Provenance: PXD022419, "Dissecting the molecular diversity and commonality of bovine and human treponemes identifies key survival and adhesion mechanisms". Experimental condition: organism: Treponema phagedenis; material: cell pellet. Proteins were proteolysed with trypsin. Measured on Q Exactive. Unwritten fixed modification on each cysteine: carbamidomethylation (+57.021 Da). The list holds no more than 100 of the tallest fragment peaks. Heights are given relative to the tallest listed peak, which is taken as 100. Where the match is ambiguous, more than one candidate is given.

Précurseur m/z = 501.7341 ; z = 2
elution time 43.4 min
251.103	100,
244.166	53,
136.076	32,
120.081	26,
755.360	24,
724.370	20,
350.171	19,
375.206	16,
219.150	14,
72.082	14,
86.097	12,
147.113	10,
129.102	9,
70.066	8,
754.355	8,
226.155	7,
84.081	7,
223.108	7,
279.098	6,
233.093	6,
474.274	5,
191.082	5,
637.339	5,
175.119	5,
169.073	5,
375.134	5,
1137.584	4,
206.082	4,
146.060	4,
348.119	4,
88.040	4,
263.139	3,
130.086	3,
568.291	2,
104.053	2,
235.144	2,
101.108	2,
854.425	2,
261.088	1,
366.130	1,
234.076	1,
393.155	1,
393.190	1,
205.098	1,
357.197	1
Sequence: DYSYVMPK
Confidence in the match: 99%
Other contenders: none in contention
Theoretical neutral mass: 1001.4528 Da; Precursor error: +0.8 ppm; Explained intensity: 71%; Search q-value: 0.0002
Fragment assignments: 251.103 a2 | 244.166 y2 | 136.076 Imm-Y | 724.370 y6 | 350.171 int SYV | 375.206 y3 | 72.082 Imm-V | 147.113 y1 | 129.102 y1-H2O | 70.066 Imm-P | 226.155 y2-H2O | 84.081 Imm-K-NH3 | 279.098 b2 | 474.274 y4 | 637.339 y5 | 348.119 b3-H2O | 88.040 a1 | 263.139 int YV | 130.086 y1-NH3 | 104.053 Imm-M | 235.144 int YV-CO | 101.108 Imm-K | 261.088 b2-H2O | 366.130 b3 | 357.197 y3-H2O